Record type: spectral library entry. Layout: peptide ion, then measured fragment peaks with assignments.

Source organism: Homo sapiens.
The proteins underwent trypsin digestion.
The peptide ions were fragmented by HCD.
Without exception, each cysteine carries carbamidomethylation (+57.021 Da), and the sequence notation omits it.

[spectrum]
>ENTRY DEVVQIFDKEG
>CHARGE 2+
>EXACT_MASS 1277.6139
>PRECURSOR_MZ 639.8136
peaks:
(101.071 7) [immonium Q]
(102.055 8) [immonium E]
(110.072 5)
(117.102 2)
(120.081 13) [immonium F]
(129.066 1)
(129.102 34)
(130.086 3)
(136.075 6)
(147.113 4)
(159.092 2)
(171.149 6) [internal-VV-CO]
(173.128 2)
(181.061 6)
(186.124 1)
(187.071 7) [y2-H2O]
(197.128 2)
(199.071 4)
(199.144 5) [internal-VV]
(201.123 2) [internal-EV-CO]
(211.108 1) [internal-EV-H2O]
(214.155 2) [internal-QI-CO]
(215.139 2)
(217.082 29) [a2]
(218.059 2)
(226.118 8)
(228.134 12) [internal-VQ]
(229.118 1) [internal-EV]
(240.134 2)
(242.150 4) [internal-QI]
(244.129 11) [internal-DK]
(245.076 100) [b2]
(248.160 1)
(261.159 2) [internal-IF]
(263.103 2) [internal-FD]
(298.140 3) [y5++]
(316.150 6) [a3]
(326.136 3) [b3-H2O]
(327.201 6) [internal-VVQ]
(333.176 14) [y3]
(341.218 5) [internal-VQI]
(344.145 51) [b3]
(355.160 2)
(373.179 4)
(375.205 1)
(376.185 3) [internal-IFD]
(389.219 2) [internal-QIF]
(391.197 8) [internal-FDK]
(409.706 4) [y7-H2O++]
(415.218 1) [a4]
(430.193 2) [y4-H2O]
(443.213 9) [b4]
(448.203 11) [y4]
(472.203 2)
(486.228 2)
(487.219 2)
(488.286 1) [internal-VQIF]
(502.229 3)
(504.244 2) [internal-QIFD]
(504.282 2) [internal-IFDK]
(520.239 7) [internal-FDKE]
(571.270 3) [b5]
(577.257 2) [y5-H2O]
(584.386 2)
(595.272 18) [y5]
(596.267 3)
(603.318 4)
(604.312 1)
(612.417 2)
(614.330 2)
(615.318 3)
(632.341 2)
(633.324 5)
(634.340 2)
(648.358 2)
(657.355 5)
(666.339 1) [b6-H2O]
(684.356 4) [b6]
(691.396 1)
(704.903 3)
(708.355 13) [y6]
(726.352 2)
(731.413 2)
(743.372 2)
(744.354 5)
(754.430 2)
(761.384 3)
(795.468 4)
(801.376 2)
(818.403 7) [y7-H2O]
(819.389 14) [y7-NH3]
(836.412 9) [y7]
(842.430 2)
(860.450 7)
(900.439 2)
(917.476 3) [y8-H2O]
(918.495 1)
(935.481 16) [y8]
(959.511 3)
(1034.553 4) [y9]
Est. probability: 0.99

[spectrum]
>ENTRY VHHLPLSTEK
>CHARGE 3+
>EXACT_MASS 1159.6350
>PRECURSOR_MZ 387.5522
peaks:
(101.071 5)
(102.055 19) [immonium E]
(104.053 4)
(110.072 48) [immonium H]
(115.087 4)
(120.081 20)
(129.066 6)
(129.092 3)
(129.102 100) [y1-H2O]
(130.086 33) [y1-NH3]
(136.076 26)
(141.066 13)
(147.076 5)
(147.113 42) [y1]
(156.077 4)
(157.097 6)
(159.076 19)
(162.092 5)
(166.061 4)
(166.086 8)
(171.077 4)
(173.129 3)
(175.071 3)
(183.149 13) [internal-LP-CO]
(185.165 27)
(186.124 9)
(187.071 13)
(195.075 3)
(199.108 3)
(201.087 3)
(204.134 6)
(209.139 8) [a2]
(211.144 4) [internal-LP]
(213.160 4)
(215.138 3)
(223.108 7)
(223.156 6) [internal-HL-CO]
(226.118 4)
(227.102 4)
(233.129 6)
(237.134 20) [b2]
(240.134 14)
(251.150 11) [internal-HL]
(258.101 3)
(258.145 36) [y2-H2O]
(275.125 8) [internal-HH]
(276.155 27) [y2]
(278.672 5)
(279.144 4)
(286.141 3)
(292.669 15) [b5++]
(300.155 6)
(303.120 5)
(337.690 18) [y6++]
(341.219 4)
(355.070 5)
(356.182 8) [b3-H2O]
(370.199 5)
(374.193 51) [b3]
(377.202 9) [y3]
(391.183 5)
(416.204 21)
(443.255 4) [b8++]
(445.554 6)
(446.224 6) [y4-H2O]
(455.783 9)
(459.280 5) [a4]
(461.578 5)
(462.760 6) [y8++]
(464.235 38) [y4]
(468.220 3)
(471.270 9)
(483.248 5)
(487.276 30) [b4]
(513.256 5)
(517.753 14)
(519.274 5)
(529.753 4)
(530.253 4)
(531.290 9) [y9++]
(539.248 6)
(555.249 3)
(557.292 4)
(559.302 3)
(573.344 6)
(574.293 6)
(577.320 19) [y5]
(638.315 4)
(660.331 4)
(667.325 14)
(674.371 23) [y6]
(686.429 3)
(703.393 5)
(759.348 5)
(762.419 5)
(777.357 3)
(787.451 5) [y7]
(888.388 5)
(906.405 9)
(1034.487 3)
Est. probability: 0.99